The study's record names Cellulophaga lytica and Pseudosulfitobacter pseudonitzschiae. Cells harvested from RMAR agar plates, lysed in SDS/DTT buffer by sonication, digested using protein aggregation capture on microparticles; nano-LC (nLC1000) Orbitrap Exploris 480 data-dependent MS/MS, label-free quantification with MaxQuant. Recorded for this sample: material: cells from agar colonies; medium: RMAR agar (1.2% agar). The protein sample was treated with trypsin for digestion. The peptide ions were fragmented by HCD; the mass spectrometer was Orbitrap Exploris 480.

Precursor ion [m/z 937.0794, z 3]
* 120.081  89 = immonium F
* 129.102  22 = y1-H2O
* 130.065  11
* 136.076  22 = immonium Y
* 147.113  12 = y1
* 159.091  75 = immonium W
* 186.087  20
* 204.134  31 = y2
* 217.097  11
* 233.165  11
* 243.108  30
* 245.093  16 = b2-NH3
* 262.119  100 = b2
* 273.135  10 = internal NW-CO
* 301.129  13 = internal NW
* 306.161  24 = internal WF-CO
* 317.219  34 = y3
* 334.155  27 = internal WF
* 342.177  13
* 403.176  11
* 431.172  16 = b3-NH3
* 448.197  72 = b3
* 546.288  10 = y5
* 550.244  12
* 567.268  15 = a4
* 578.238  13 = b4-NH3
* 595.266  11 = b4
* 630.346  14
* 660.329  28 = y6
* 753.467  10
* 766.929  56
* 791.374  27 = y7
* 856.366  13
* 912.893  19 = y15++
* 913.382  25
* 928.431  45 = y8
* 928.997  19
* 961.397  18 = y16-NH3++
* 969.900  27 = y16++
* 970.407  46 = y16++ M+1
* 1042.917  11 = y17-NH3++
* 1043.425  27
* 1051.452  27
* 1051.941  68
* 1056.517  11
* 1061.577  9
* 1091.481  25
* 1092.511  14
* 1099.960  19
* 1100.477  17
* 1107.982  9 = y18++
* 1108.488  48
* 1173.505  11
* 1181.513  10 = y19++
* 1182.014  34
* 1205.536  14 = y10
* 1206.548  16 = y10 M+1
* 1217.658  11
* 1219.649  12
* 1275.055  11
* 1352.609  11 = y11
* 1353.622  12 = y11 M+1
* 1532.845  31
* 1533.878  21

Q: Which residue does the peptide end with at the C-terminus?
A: Lysine, written K.

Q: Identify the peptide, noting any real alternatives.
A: FNWFLYNNNDEFNYHMNNDLGK
Confidence in the match: 99%
Could also be: none found